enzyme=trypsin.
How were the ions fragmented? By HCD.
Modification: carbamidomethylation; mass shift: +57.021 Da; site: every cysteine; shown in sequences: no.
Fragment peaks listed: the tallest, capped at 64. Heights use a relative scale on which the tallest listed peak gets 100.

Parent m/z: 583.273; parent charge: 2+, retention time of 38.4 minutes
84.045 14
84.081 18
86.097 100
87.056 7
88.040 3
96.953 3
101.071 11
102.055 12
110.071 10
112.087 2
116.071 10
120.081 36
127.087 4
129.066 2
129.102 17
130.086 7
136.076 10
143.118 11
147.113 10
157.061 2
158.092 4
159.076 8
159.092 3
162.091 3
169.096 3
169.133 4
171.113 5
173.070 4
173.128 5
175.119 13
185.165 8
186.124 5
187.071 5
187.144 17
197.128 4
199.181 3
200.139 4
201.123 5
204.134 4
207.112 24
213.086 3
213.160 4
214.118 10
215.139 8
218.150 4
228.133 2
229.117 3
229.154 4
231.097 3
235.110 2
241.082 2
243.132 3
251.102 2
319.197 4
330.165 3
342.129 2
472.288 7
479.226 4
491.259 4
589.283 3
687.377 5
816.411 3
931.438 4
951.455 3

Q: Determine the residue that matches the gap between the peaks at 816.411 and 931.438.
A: That is a gap of 115.027, so it matches aspartate (D) (residue mass 115.027).

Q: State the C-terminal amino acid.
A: Arginine [R].

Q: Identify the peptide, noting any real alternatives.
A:
* SFDNLNNWR [0.95]

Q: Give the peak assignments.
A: 175.119 -> y1+, 589.283 -> y4+, 816.411 -> y6+, 931.438 -> y7+, 235.110 -> b2+, 158.092 -> y1-NH3+, 207.112 -> a2+, 86.097 -> immonium L/I, 87.056 -> immonium N, 88.040 -> immonium D, 112.087 -> immonium R-NH3, 120.081 -> immonium F, 159.092 -> immonium W

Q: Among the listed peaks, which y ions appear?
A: y1, y4, y6 and y7.

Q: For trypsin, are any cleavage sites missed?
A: No site was missed.

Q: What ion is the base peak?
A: The ion at m/z 86.097 is immonium L/I, corresponding to the immonium ion of leucine or isoleucine.